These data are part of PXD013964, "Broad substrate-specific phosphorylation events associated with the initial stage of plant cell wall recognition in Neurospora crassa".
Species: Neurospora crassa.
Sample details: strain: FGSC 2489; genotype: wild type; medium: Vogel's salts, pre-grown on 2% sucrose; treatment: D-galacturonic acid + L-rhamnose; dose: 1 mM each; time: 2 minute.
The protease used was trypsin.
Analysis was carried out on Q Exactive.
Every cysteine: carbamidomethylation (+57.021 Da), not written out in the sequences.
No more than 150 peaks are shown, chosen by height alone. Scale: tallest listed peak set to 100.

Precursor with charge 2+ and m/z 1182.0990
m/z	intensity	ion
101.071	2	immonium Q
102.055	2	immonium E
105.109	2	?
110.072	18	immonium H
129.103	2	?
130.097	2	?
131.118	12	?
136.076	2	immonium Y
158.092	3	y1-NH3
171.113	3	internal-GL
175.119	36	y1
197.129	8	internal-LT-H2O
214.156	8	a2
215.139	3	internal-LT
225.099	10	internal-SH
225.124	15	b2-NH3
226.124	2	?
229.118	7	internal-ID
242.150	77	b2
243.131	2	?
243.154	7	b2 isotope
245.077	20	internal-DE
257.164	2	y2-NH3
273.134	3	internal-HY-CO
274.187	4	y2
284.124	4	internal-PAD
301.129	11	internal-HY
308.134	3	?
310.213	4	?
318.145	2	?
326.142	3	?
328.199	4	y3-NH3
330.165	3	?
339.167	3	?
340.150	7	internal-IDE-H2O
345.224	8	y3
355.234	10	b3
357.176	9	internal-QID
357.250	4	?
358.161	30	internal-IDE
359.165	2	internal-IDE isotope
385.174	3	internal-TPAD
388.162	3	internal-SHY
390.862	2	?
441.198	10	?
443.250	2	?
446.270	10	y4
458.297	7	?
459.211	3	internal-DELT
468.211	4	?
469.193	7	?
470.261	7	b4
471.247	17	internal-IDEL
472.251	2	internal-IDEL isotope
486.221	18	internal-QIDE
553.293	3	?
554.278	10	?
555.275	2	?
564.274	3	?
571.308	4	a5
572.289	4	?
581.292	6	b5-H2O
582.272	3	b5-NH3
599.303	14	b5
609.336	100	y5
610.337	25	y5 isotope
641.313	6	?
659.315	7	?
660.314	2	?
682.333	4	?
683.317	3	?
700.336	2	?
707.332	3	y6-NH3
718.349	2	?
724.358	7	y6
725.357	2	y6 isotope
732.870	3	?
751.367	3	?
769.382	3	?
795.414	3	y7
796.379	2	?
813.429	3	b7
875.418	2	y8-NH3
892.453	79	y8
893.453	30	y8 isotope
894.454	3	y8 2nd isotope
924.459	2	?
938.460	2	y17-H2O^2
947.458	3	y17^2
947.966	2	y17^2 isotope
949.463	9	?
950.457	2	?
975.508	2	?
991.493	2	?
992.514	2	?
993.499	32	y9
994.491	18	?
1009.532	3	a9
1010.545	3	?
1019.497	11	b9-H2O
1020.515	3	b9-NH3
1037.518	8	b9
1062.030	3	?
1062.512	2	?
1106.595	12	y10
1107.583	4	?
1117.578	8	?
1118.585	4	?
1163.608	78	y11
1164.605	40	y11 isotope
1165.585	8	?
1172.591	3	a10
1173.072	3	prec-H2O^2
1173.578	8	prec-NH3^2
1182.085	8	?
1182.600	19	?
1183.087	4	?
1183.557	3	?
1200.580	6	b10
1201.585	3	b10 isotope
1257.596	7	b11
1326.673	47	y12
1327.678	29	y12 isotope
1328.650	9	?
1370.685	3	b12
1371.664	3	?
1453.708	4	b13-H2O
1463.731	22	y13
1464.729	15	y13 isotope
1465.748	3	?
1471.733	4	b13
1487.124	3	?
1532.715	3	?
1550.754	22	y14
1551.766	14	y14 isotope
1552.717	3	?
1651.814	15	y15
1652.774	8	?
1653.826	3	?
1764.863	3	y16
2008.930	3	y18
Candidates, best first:
#1 IQIDELTSHYGLTPADYTAVR: confident, 99%
Modified residues: none | Calculated mass: 2362.1805 Da | Error: +1.3 ppm | Intensity explained: 80% | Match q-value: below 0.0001 | Organism: Neurospora crassa | Precursor neutral mass: 2362.183 Da | Order not shown by the fragments: I1-Q2